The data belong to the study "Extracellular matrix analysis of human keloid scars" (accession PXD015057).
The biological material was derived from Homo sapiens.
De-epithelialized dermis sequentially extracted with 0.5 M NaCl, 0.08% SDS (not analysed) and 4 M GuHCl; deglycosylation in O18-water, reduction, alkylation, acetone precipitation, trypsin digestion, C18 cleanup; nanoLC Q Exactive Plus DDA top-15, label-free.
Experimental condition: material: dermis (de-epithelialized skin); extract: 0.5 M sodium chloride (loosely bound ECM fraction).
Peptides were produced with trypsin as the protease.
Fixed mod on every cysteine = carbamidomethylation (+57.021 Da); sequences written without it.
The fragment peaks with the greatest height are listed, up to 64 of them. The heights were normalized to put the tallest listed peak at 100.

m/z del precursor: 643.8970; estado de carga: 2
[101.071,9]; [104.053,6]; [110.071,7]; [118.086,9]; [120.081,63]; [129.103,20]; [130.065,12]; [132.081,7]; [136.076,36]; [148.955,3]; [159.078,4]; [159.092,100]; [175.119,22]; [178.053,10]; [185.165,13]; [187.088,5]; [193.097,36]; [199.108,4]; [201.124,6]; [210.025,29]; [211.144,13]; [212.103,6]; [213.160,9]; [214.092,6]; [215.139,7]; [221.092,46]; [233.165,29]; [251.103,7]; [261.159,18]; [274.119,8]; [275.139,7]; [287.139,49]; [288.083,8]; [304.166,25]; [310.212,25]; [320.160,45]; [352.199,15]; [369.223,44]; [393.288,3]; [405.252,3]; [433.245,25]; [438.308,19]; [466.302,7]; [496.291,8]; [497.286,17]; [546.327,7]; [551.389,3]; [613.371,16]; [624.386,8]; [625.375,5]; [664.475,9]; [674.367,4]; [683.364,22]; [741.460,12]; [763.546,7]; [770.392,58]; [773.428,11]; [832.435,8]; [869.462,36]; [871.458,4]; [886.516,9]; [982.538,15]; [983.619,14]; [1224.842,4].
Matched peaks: 118.086 = y1 | 136.076 = imm. Y | 159.092 = imm. W | 193.097 = a2 | 221.092 = b2 | 304.166 = y2 | 310.212 = internal-PLV | 320.160 = b3 | 405.252 = a4 | 433.245 = b4 | 438.308 = internal-KPLV | 496.291 = internal-PLVW | 546.327 = b5 | 613.371 = y5 | 741.460 = y6
Match: GYVIIKPLVWV - confident, 99%
Modified residues: none
Precursor error: -0.3 ppm
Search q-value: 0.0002
Taxon: Homo sapiens
Precursor neutral mass: 1285.779 Da
Order taken from the database: G1-Y2, P7-V9